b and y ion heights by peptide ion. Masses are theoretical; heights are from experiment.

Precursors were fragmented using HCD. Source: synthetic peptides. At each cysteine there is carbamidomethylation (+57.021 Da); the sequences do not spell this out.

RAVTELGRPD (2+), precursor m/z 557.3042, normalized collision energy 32
[
  m=134.045 h=1 "y1"
  m=228.146 h=1 "b2"
  m=231.098 h=23 "y2"
  m=327.214 h=2 "b3"
  m=387.199 h=1 "y3"
  m=428.262 h=6 "b4"
  m=442.259 h=44 "b8²⁺"
  m=444.220 h=1 "y4"
  m=490.785 h=9 "b9²⁺"
  m=557.304 h=1000 "y5"
  m=670.388 h=3 "b6"
  m=686.347 h=1 "y6"
  m=727.410 h=3 "b7"
  m=787.394 h=2 "y7"
  m=883.511 h=1 "b8"
  m=886.463 h=2 "y8"
  m=957.500 h=5 "y9"
]

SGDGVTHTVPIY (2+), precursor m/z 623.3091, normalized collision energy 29
[
  m=145.061 h=82 "b2"
  m=182.081 h=831 "y1"
  m=260.088 h=69 "b3"
  m=295.165 h=152 "y2"
  m=317.109 h=43 "b4"
  m=378.170 h=29 "b8²⁺"
  m=392.218 h=806 "y3"
  m=416.178 h=39 "b5"
  m=427.704 h=142 "b9²⁺"
  m=476.230 h=576 "b10²⁺"
  m=491.286 h=14 "y4"
  m=517.225 h=13 "b6"
  m=532.772 h=34 "b11²⁺"
  m=551.282 h=6 "y10²⁺"
  m=654.284 h=102 "b7"
  m=729.393 h=10 "y6"
  m=755.332 h=289 "b8"
  m=830.441 h=39 "y7"
  m=854.400 h=1000 "b9"
  m=929.509 h=8 "y8"
  m=951.453 h=67 "b10"
  m=986.531 h=19 "y9"
  m=1064.537 h=351 "b11"
  m=1101.557 h=10 "y10"
]

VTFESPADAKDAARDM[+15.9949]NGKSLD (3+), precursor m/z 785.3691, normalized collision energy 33
[
  m=134.045 h=83 "y1"
  m=201.123 h=872 "b2"
  m=247.129 h=107 "y2"
  m=334.161 h=61 "y3"
  m=462.256 h=93 "y4"
  m=477.234 h=86 "b4"
  m=519.277 h=148 "y5"
  m=718.844 h=121 "y13²⁺"
  m=732.356 h=74 "b7"
  m=754.362 h=284 "y14²⁺"
  m=811.876 h=182 "y15²⁺"
  m=847.383 h=169 "b8"
  m=847.394 h=169 "y16²⁺"
  m=895.921 h=1000 "y17²⁺"
  m=939.437 h=731 "y18²⁺"
  m=1003.958 h=382 "y19²⁺"
  m=1010.973 h=108 "b19²⁺"
  m=1077.492 h=424 "y20²⁺"
  m=1193.558 h=109 "y11"
  m=1308.585 h=133 "y12"
  m=1507.717 h=85 "y14"
]

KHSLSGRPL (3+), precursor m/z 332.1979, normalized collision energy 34
[
  m=177.100 h=35 "b3²⁺"
  m=229.155 h=274 "y2"
  m=265.158 h=33 "y5²⁺"
  m=266.161 h=96 "b2"
  m=353.193 h=135 "b3"
  m=385.256 h=56 "y3"
  m=442.277 h=524 "y4"
  m=529.309 h=1000 "y5"
  m=642.393 h=37 "y6"
]

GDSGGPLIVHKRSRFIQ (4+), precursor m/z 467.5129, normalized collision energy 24
[
  m=147.076 h=503 "y1"
  m=173.056 h=202 "b2"
  m=260.088 h=29 "b3"
  m=390.900 h=23 "y9³⁺"
  m=467.783 h=372 "y7²⁺"
  m=498.640 h=413 "y12³⁺"
  m=517.647 h=484 "y13³⁺"
  m=536.312 h=114 "y8²⁺"
  m=536.655 h=511 "y14³⁺"
  m=563.330 h=117 "y4"
  m=565.665 h=1000 "y15³⁺"
  m=585.846 h=304 "y9²⁺"
  m=642.388 h=216 "y10²⁺"
  m=698.930 h=96 "y11²⁺"
  m=747.457 h=81 "y12²⁺"
  m=775.968 h=54 "y13²⁺"
  m=804.478 h=39 "y14²⁺"
]

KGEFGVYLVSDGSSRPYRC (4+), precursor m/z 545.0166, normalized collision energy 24
[
  m=179.048 h=1000 "y1"
  m=391.198 h=49 "b7²⁺"
  m=428.531 h=39 "y11³⁺"
  m=447.740 h=61 "b8²⁺"
  m=466.226 h=23 "y12³⁺"
  m=491.730 h=138 "y8²⁺"
  m=497.274 h=40 "b9²⁺"
  m=519.256 h=50 "b5"
  m=520.581 h=25 "y13³⁺"
  m=540.790 h=180 "b10²⁺"
  m=549.243 h=352 "y9²⁺"
  m=592.759 h=936 "y10²⁺"
  m=618.325 h=224 "b6"
  m=642.294 h=484 "y11²⁺"
  m=698.836 h=167 "y12²⁺"
  m=713.846 h=37 "b14²⁺"
  m=780.367 h=43 "y13²⁺"
  m=781.388 h=283 "b7"
  m=894.472 h=294 "b8"
  m=993.540 h=28 "b9"
]

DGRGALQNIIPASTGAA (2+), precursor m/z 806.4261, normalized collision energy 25
[
  m=161.092 h=39 "y2"
  m=463.246 h=56 "b9²⁺"
  m=519.788 h=41 "b10²⁺"
  m=568.315 h=22 "b11²⁺"
  m=570.299 h=22 "b6"
  m=574.283 h=711 "y7"
  m=687.367 h=107 "y8"
  m=698.358 h=36 "b7"
  m=726.384 h=86 "b15²⁺"
  m=761.902 h=72 "b16²⁺"
  m=812.401 h=27 "b8"
  m=925.485 h=156 "b9"
  m=1038.569 h=1000 "b10"
]

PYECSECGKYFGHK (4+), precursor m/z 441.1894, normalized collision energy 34
[
  m=147.113 h=538 "y1"
  m=244.634 h=32 "y4²⁺"
  m=261.123 h=1000 "b2"
  m=284.172 h=308 "y2"
  m=326.166 h=70 "y5²⁺"
  m=332.829 h=41 "y8³⁺"
  m=341.193 h=466 "y3"
  m=390.166 h=922 "b3"
  m=390.214 h=38 "y6²⁺"
  m=418.724 h=313 "y7²⁺"
  m=488.262 h=489 "y4"
  m=498.740 h=941 "y8²⁺"
  m=550.197 h=421 "b4"
  m=563.261 h=131 "y9²⁺"
  m=606.777 h=179 "y10²⁺"
  m=637.229 h=131 "b5"
  m=651.325 h=669 "y5"
  m=779.420 h=103 "y6"
  m=836.441 h=248 "y7"
  m=996.472 h=42 "y8"
]

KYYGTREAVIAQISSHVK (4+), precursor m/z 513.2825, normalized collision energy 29
[
  m=147.113 h=227 "y1"
  m=246.181 h=45 "y2"
  m=279.156 h=105 "y5²⁺"
  m=292.166 h=41 "b2"
  m=300.152 h=26 "b7³⁺"
  m=335.698 h=107 "y6²⁺"
  m=383.240 h=41 "y3"
  m=399.727 h=40 "y7²⁺"
  m=418.228 h=63 "b11³⁺"
  m=470.272 h=198 "y4"
  m=485.243 h=93 "b8²⁺"
  m=513.626 h=687 "y14³⁺"
  m=534.777 h=972 "b9²⁺"
  m=557.304 h=1000 "y5"
  m=591.319 h=904 "b10²⁺"
  m=602.316 h=79 "b16³⁺"
  m=626.838 h=708 "b11²⁺"
  m=641.343 h=119 "y17³⁺"
  m=670.388 h=630 "y6"
  m=690.867 h=480 "b12²⁺"
  m=798.447 h=146 "y7"
  m=869.484 h=63 "y8"
  m=961.510 h=50 "y17²⁺"
  m=1068.547 h=74 "b9"
  m=1252.668 h=39 "b11"
]

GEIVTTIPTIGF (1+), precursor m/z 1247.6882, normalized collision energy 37
[
  m=166.086 h=76 "y1"
  m=187.071 h=217 "b2"
  m=223.108 h=101 "y2"
  m=300.155 h=1000 "b3"
  m=336.192 h=122 "y3"
  m=399.224 h=249 "b4"
  m=437.239 h=38 "y4"
  m=500.271 h=45 "b5"
  m=534.292 h=143 "y5"
  m=601.319 h=30 "b6"
]

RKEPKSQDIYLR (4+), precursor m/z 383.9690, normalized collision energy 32
[
  m=143.105 h=8 "b2²⁺"
  m=144.605 h=4 "y2²⁺"
  m=175.119 h=258 "y1"
  m=207.627 h=41 "b3²⁺"
  m=256.153 h=15 "b4²⁺"
  m=285.203 h=53 "b2"
  m=285.500 h=6 "b7³⁺"
  m=288.203 h=373 "y2"
  m=320.200 h=57 "b5²⁺"
  m=323.842 h=36 "b8³⁺"
  m=363.716 h=36 "b6²⁺"
  m=414.246 h=133 "b3"
  m=427.746 h=84 "b7²⁺"
  m=451.266 h=1000 "y3"
  m=485.259 h=433 "b8²⁺"
  m=511.299 h=21 "b4"
  m=541.801 h=50 "b9²⁺"
  m=564.350 h=56 "y4"
  m=639.394 h=90 "b5"
  m=679.377 h=14 "y5"
  m=726.426 h=21 "b6"
  m=854.484 h=11 "b7"
  m=894.468 h=8 "y7"
  m=969.511 h=7 "b8"
]

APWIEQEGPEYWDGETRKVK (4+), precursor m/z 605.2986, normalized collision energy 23
[
  m=147.113 h=34 "y1"
  m=169.097 h=25 "b2"
  m=246.181 h=9 "y2"
  m=316.216 h=17 "y5²⁺"
  m=355.176 h=68 "b3"
  m=373.537 h=22 "y9³⁺"
  m=409.248 h=63 "y7²⁺"
  m=427.891 h=73 "y10³⁺"
  m=466.762 h=93 "y8²⁺"
  m=468.261 h=170 "b4"
  m=503.256 h=1000 "y12³⁺"
  m=522.263 h=398 "y13³⁺"
  m=559.801 h=411 "y9²⁺"
  m=565.278 h=20 "y14³⁺"
  m=597.303 h=235 "b5"
  m=607.964 h=30 "y15³⁺"
  m=641.333 h=561 "y10²⁺"
  m=705.854 h=276 "y11²⁺"
  m=725.362 h=261 "b6"
  m=750.699 h=30 "y18³⁺"
  m=754.381 h=829 "y12²⁺"
  m=782.891 h=455 "y13²⁺"
  m=817.489 h=25 "y7"
  m=847.413 h=118 "y14²⁺"
  m=854.404 h=118 "b7"
  m=911.426 h=214 "b8"
  m=911.442 h=214 "y15²⁺"
  m=1137.521 h=49 "b10"
]

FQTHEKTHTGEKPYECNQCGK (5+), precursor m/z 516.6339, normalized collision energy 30
[
  m=147.113 h=312 "y1"
  m=204.134 h=553 "y2"
  m=276.134 h=420 "b2"
  m=364.165 h=1000 "y3"
  m=492.223 h=266 "y4"
  m=505.246 h=516 "b8²⁺"
  m=514.241 h=144 "b4"
  m=584.281 h=146 "b10²⁺"
  m=606.266 h=544 "y5"
  m=642.279 h=139 "y10²⁺"
  m=643.283 h=194 "b5"
  m=648.802 h=201 "b11²⁺"
  m=658.632 h=282 "b16³⁺"
  m=689.307 h=252 "y17³⁺"
  m=696.646 h=271 "b17³⁺"
  m=734.993 h=193 "y18³⁺"
  m=735.311 h=535 "y12²⁺"
  m=766.297 h=450 "y6"
  m=785.835 h=245 "y13²⁺"
  m=1155.456 h=155 "y9"
]